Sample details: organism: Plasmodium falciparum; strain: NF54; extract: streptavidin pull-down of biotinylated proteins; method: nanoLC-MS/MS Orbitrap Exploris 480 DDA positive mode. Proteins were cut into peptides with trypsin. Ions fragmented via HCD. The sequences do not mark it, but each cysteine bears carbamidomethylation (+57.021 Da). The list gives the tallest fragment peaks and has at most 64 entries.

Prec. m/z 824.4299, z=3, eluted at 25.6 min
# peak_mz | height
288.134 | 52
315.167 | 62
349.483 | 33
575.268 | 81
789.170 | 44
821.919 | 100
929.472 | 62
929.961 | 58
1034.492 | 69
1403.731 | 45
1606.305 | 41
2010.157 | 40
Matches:
#1 LSNLSVGSAPAAAAQVTTEKPSEDK: low, 60%
Precursor neutral mass: 2470.268 Da
Ions assigned: 288.134 is y5++, 315.167 is b3, 575.268 is y5, 821.919 is y16++, 929.472 is y19++, 1034.492 is y9